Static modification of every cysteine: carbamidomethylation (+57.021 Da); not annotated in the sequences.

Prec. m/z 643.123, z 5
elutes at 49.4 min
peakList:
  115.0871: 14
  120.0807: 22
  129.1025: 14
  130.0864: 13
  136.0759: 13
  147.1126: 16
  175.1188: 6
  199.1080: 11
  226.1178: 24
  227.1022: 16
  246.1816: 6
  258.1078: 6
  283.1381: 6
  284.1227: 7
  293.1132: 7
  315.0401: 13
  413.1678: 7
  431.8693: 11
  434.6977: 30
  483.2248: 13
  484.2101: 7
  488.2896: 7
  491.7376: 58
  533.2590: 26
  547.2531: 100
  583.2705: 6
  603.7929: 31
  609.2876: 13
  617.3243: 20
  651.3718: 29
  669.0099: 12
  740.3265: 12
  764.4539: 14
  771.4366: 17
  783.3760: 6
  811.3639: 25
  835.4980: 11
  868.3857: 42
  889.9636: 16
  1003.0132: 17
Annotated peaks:
  129.1025 y1-H2O
  130.0864 y1-NH3
  136.0759 imm Y
  147.1126 y1
  199.1080 internal-PE-CO
  226.1178 internal-PQ
  227.1022 internal-PE
  246.1816 y2
  258.1078 internal-EQ
  283.1381 internal-GPQ
  284.1227 internal-PEG
  293.1132 internal-YE
  413.1678 internal-PEGE
  434.6977 b7 2+
  483.2248 b8 2+
  547.2531 b9 2+
  583.2705 internal-PEGEAV
  603.7929 b10 2+
  609.2876 b4
  651.3718 y5
  669.0099 y18 3+
  740.3265 b5
  764.4539 y6
  783.3760 a6
  811.3639 b6
  835.4980 y7
  868.3857 b7
  889.9636 y16 2+
  1003.0132 y18 2+
Putative peptide: RWHEMAGPQLPEGEAVKDSEQALYELVK isolated at M+1
Estimated confidence: 90%
Molecular formula: C142H220N38O45S
Bonds covered: 13 of 27
Organism: Homo sapiens
Order not fixed by the main ion series: R1-E4, P11-E12, G13-Q21, Y24-L26

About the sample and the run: Origin (species): Homo sapiens. Protein cleavage by trypsin. The peptide ions were fragmented by HCD.